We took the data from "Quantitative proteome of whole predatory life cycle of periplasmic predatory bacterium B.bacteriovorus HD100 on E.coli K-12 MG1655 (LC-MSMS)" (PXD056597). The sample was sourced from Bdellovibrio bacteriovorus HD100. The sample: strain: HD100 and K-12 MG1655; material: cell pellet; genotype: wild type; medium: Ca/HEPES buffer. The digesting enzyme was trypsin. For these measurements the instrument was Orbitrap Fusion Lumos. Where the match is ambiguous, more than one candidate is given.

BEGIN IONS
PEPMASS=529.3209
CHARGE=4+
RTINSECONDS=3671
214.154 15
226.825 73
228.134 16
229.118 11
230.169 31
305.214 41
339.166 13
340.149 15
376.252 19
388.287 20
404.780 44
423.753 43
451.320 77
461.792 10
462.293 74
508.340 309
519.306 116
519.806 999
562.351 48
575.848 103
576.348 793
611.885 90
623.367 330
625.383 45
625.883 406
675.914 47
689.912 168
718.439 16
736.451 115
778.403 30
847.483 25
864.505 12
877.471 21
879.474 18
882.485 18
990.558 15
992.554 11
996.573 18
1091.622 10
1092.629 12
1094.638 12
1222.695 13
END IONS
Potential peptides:
1. [+304.2071]-AK[+304.2071]DDLVQIDGK[+304.2071] (99%)
Mods: a TMTpro tag on the N-terminus, a TMTpro tag on K2 and a TMTpro tag on K11
Formula: C75[13C]21H163N17[15N]6O28
Monoisotopic mass: 2113.2565 Da
Precursor error: -0.9 ppm
Backbone bonds with an ion: 10 of 10
Protein's organism: Bdellovibrio bacteriovorus
Measured neutral mass: 2113.254 Da
Order taken from the database: none
Peaks accounted for: internal VQ 228.134, internal DL 229.118, intact tag 305.214, b1 376.252, b2++ 404.780, y5-H2O++ 423.753, y1 451.320, b3++ 462.293, y2 508.340, b4++ 519.806, b5++ 576.348, y3 623.367, b6++ 625.883, b7++ 689.912, y4-H2O 718.439, y4 736.451, y5-NH3 847.483, y5 864.505